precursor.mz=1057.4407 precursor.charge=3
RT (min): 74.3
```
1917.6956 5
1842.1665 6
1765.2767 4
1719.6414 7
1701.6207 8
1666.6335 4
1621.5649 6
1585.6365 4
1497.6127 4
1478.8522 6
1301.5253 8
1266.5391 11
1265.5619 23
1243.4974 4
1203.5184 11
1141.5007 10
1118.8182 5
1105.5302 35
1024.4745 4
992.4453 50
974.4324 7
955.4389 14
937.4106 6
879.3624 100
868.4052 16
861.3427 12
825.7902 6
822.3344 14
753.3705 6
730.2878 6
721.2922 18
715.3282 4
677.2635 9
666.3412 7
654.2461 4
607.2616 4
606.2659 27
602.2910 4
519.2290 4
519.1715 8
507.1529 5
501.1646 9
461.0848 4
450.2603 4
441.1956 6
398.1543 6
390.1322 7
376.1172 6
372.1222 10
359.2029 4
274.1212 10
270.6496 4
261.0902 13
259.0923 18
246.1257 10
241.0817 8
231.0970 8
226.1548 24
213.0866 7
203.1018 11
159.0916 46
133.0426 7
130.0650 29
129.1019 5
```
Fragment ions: y2+ +PS 203.1018, y3+ +R 359.2029, y4+ +C(cam) 519.2290, y5+ +S 606.2659, y6+ +D 721.2922, y7+ +T 822.3344, y8+ +G 879.3624, y9+ +L 992.4453, y10+ +L 1105.5302, y11+ +C(cam) 1265.5619, b2+ +EE 259.0923, b3+ +M 390.1322, b4+ +E 519.1715, y8-H2O+ 861.3427, y9-H2O+ 974.4324, b2-H2O+ 241.0817, b3-H2O+ 372.1222, b4-H2O+ 501.1646, a2+ 231.0970, int(DP) 213.0866, int(PK) 226.1548, int(C(cam)L-CO) 246.1257, int(EM) 261.0902, int(C(cam)L) 274.1212, int(EMD) 376.1172, int(PDLD) 441.1956, int(MEMD) 507.1529, int(PKPDLD) 666.3412, imm C(cam) 133.0426, imm W 159.0916
Peptide: EEMEMDPKPDLDSDSWC(cam)LLGTDSC(cam)RPS 0.99
Precursor mass error: +0.6 ppm
Bond coverage: 13 of 26

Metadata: organism=Homo sapiens. Sample conditions: clinical group: histologically normal; time: adult; material: testis; extract: basic reversed-phase peptide fractionation; method: basic reversed-phase fractionation, LTQ Orbitrap Elite; fraction: 05. The fragmentation method was HCD.